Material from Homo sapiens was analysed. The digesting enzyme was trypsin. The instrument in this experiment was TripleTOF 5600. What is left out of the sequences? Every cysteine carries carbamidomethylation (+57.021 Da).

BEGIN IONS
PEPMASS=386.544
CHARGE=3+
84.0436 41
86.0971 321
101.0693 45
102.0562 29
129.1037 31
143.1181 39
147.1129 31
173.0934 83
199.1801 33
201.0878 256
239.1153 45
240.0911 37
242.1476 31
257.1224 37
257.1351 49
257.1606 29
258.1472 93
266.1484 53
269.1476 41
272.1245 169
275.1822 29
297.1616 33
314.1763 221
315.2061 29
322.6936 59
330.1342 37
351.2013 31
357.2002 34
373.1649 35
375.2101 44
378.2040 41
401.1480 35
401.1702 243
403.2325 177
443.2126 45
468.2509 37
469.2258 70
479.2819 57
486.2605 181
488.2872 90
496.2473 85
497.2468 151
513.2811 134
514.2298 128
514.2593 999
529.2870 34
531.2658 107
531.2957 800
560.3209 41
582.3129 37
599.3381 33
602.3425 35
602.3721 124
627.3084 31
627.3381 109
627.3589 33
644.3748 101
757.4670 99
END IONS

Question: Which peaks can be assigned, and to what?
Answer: 514.26 [b5] | 531.30 [y4] | 86.10 [imm L/I] | 201.09 [b2] | 401.17 [b4] | 314.18 [y5-NH3^2+] | 486.26 [a5] | 403.23 [y3] | 272.12 [b3] | 513.28 [y4-H2O] | 627.34 [b6] | 644.37 [y5] | 757.47 [y6] | 258.15 [y2-NH3] | 496.25 [b5-H2O] | 173.09 [a2] | 322.69 [y5^2+] | 479.28 [y8^2+] | 266.15 [y4^2+] | 443.21 [EAEL internal] | 84.04 [imm E-H2O] | 330.13 [EAE internal] | 627.36 [y5-NH3] | 129.10 [y1-H2O] | 147.11 [y1] | 257.16 [y2-H2O] | 102.06 [imm E]

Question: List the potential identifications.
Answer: AEAELLQQQK
Posterior probability: 99%

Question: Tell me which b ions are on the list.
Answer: b2, b3, b4, b5 and b6.

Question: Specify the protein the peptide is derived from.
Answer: Plectin (PLEC, Q15149), residues 2464 to 2473.

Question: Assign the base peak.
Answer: You are looking at b5 at m/z 514.2593, which corresponds to the first 5 residues (AEAEL), charge 1+.